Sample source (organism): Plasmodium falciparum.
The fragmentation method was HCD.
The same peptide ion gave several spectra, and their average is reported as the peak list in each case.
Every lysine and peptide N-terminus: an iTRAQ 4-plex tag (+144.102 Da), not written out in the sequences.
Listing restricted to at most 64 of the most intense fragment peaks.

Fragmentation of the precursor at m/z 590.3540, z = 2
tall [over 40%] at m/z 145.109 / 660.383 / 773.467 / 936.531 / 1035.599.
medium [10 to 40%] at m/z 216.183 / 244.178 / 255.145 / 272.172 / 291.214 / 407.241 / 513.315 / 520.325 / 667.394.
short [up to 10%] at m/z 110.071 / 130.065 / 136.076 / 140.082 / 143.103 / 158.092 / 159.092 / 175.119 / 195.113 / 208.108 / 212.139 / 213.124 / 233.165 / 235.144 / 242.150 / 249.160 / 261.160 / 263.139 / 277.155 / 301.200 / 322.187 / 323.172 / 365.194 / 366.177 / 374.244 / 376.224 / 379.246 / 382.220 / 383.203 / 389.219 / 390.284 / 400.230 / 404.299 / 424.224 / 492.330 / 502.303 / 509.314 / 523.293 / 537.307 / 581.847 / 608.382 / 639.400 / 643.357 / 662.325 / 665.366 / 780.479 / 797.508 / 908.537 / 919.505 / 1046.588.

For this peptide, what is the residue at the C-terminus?
Residue: arginine (R).

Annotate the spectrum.
175.119: y1, 272.172: y2, 400.230: y3, 513.315: y4, 660.383: y5, 773.467: y6, 936.531: y7, 244.178: b1, 407.241: b2, 520.325: b3, 667.394: b4, 780.479: b5, 908.537: b6, 158.092: y1-NH3, 255.145: y2-NH3, 382.220: y3-H2O, 383.203: y3-NH3, 643.357: y5-NH3, 919.505: y7-NH3, 216.183: a1, 379.246: a2, 492.330: a3, 639.400: a4, 233.165: internal LF-CO, 242.150: internal LQ, 249.160: internal YL-CO, 261.160: internal LF, 277.155: internal YL, 374.244: internal LFL, 389.219: internal FLQ, 424.224: internal YLF, 502.303: internal LFLQ, 537.307: internal YLFL, 136.076: imm(Y), 145.109: whole tag

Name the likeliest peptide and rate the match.
1. VYLFLQPR | secure

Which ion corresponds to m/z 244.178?
Ion b1 is the peak at m/z 244.178: the first residue (V), charge 1+.

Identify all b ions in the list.
b1, b2, b3, b4, b5 and b6.

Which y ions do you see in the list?
y1, y2, y3, y4, y5, y6 and y7.